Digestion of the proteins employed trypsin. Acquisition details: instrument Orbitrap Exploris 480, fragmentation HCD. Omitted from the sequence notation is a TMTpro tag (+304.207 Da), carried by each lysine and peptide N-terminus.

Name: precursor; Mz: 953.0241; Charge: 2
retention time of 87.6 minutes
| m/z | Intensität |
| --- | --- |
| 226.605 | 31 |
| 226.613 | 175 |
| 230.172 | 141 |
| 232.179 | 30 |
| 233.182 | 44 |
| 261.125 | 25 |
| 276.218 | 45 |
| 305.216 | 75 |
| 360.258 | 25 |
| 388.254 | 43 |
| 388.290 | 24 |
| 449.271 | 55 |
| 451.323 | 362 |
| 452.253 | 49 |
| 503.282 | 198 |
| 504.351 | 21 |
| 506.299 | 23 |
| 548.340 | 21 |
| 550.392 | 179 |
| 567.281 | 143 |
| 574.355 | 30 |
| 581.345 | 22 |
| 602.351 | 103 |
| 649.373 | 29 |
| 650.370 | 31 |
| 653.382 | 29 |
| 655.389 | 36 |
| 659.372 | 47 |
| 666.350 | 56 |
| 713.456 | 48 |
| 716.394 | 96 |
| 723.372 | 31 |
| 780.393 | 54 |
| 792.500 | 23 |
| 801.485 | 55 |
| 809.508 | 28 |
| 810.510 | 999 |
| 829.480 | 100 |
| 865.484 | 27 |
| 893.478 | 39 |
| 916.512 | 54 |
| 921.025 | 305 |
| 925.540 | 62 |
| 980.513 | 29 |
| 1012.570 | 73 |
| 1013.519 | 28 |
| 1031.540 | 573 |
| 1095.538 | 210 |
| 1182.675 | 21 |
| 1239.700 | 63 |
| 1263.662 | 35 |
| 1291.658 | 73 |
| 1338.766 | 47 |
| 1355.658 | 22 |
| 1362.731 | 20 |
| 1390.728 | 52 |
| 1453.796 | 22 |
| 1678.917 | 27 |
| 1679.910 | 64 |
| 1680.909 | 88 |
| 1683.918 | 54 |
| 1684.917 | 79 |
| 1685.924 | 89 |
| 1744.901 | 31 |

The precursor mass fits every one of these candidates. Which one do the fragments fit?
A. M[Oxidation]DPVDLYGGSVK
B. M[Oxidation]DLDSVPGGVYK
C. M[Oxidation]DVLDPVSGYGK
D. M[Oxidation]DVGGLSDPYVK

Option D, M[Oxidation]DVGGLSDPYVK.

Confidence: 99%
Peak assignments: 261.125 = internal-PY; 305.216 = whole tag; 451.323 = y1; 452.253 = b1; 503.282 = b2-CH4SO; 550.392 = y2; 567.281 = b2; 602.351 = b3-CH4SO; 659.372 = b4-CH4SO; 666.350 = b3; 713.456 = y3; 716.394 = b5-CH4SO; 723.372 = b4; 780.393 = b5; 792.500 = y4-H2O; 810.510 = y4; 829.480 = b6-CH4SO; 865.484 = a6; 893.478 = b6; 916.512 = b7-CH4SO; 921.025 = p-CH4SO++; 925.540 = y5; 980.513 = b7; 1012.570 = y6; 1031.540 = b8-CH4SO; 1095.538 = b8; 1182.675 = y8; 1239.700 = y9; 1291.658 = b10-CH4SO; 1338.766 = y10; 1355.658 = b10; 1390.728 = b11-CH4SO; 1453.796 = y11